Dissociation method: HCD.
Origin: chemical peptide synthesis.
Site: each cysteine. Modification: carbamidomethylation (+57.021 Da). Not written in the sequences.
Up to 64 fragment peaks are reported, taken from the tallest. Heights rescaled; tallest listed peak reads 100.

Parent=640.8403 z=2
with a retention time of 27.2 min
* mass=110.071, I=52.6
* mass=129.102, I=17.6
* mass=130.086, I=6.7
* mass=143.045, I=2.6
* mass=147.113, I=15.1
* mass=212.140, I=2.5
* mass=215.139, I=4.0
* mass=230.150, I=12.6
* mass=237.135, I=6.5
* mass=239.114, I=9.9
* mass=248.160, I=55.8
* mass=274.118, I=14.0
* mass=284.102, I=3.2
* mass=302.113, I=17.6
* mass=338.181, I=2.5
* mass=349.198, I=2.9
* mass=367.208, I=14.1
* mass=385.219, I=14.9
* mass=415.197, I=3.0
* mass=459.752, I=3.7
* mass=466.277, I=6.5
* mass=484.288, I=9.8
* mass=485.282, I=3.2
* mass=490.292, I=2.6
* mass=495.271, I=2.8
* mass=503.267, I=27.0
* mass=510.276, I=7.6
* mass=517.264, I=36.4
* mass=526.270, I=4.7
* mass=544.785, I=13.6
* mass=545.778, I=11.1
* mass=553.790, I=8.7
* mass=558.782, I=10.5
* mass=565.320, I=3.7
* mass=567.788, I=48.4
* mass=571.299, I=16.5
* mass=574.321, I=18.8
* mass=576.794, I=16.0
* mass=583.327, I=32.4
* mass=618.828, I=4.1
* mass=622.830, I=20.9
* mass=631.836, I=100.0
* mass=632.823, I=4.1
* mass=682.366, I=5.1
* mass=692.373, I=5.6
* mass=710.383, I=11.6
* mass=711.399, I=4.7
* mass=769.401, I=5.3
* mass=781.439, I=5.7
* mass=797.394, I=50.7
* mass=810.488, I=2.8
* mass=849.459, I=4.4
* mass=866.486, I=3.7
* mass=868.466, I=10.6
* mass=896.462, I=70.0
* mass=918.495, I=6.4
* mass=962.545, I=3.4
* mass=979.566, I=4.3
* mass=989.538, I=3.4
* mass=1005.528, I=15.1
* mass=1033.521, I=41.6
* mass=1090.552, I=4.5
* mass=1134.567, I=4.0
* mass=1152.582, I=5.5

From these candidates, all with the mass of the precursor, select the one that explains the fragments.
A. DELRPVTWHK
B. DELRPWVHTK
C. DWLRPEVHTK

The answer is C, DWLRPEVHTK.

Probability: 99%
Annotation:
110.071: imm. H
129.102: y1-H2O
130.086: y1-NH3
147.113: y1
230.150: y2-H2O
237.135: internal-VH
239.114: internal-HT
248.160: y2
274.118: a2
284.102: b2-H2O
302.113: b2
338.181: internal-VHT
367.208: y3-H2O
385.219: y3
415.197: b3
466.277: y4-H2O
484.288: y4
490.292: y8 2+
517.264: b8 2+
558.782: b9-H2O 2+
567.788: b9 2+
571.299: b4
574.321: y9-H2O 2+
583.327: y9 2+
631.836: parent-H2O 2+
692.373: y6-H2O
710.383: y6
769.401: a6
797.394: b6
849.459: y7-NH3
866.486: y7
868.466: a7
896.462: b7
962.545: y8-NH3
979.566: y8
1005.528: a8
1033.521: b8
1134.567: b9